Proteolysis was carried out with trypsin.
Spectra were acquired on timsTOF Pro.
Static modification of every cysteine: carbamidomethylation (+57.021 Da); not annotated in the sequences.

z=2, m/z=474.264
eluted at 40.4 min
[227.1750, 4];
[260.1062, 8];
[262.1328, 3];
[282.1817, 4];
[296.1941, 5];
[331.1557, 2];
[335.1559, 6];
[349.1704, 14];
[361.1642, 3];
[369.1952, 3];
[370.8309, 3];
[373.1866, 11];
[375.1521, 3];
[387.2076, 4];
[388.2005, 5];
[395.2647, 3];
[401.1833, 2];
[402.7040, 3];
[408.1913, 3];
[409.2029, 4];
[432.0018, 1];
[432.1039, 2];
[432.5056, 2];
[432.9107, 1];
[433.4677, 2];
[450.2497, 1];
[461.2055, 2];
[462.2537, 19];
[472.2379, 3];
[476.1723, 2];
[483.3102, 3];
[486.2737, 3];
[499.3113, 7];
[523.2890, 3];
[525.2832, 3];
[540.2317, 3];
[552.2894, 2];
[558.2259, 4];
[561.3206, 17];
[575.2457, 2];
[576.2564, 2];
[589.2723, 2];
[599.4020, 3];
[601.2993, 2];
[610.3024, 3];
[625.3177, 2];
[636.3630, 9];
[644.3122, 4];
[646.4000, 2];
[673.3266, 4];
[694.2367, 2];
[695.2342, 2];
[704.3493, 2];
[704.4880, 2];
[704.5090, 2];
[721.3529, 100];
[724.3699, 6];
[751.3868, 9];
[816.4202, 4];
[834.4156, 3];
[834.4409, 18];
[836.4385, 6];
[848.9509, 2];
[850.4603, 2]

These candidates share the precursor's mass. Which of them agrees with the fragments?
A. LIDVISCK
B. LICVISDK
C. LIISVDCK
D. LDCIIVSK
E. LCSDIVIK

B. Series b and y, matched ions: 3 for A, 8 for B, 3 for C, 1 for D and 3 for E.

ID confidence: 0.99
Annotation: 721.3529 is y6; 462.2537 is y4; 834.4409 is y7; 561.3206 is y5; 349.1704 is y3; 373.1866 is int. ICV; 260.1062 is int. CV; 387.2076 is b3; 816.4202 is y7-18; 227.1750 is b2; 409.2029 is y7-17^2; 486.2737 is b4; 369.1952 is b3-18; 331.1557 is y3-18